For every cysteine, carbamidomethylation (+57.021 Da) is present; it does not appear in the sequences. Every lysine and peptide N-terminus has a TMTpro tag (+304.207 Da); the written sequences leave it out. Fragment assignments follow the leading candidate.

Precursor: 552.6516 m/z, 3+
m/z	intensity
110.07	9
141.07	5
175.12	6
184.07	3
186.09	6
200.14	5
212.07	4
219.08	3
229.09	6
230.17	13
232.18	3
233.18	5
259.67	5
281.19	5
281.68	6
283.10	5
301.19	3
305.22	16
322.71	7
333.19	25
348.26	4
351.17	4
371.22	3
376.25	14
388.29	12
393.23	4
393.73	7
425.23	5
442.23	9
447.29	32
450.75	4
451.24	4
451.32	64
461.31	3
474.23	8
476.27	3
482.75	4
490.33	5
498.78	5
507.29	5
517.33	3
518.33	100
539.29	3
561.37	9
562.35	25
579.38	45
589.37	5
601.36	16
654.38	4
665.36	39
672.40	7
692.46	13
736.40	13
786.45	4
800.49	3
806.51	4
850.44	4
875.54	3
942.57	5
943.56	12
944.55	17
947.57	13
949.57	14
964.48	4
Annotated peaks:
b3 518.33
y1 451.32
y2 579.38
b4 665.36
b2 447.29
y2-NH3 562.35
tag ion 305.22
b4-CH4SO 601.36
b1 376.25
y3 692.46
b5 736.40
y2-H2O 561.37
b5-CH4SO 672.40
y2-NH3++ 281.68
internal NN 229.09
internal AN 186.09
a3 490.33
b6-CH4SO 786.45
b6 850.44
b7 964.48
a1 348.26
y4 806.51
internal AM(+15.99) 219.08
Proposed peptide: AAAM(+15.99)ANNLQK 0.99
Modified residues: oxidation on M4
Calculated mass: 1654.9322 Da
Mass error: +0.5 ppm
Share of listed intensity explained: 62%
Taxon: Homo sapiens
Order not shown by the fragments: none

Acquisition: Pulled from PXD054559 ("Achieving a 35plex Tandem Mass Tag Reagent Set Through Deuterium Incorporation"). Origin (species): Homo sapiens. Recorded for this sample: material: cells. The proteins were cleaved with trypsin. Precursor fragmentation: HCD.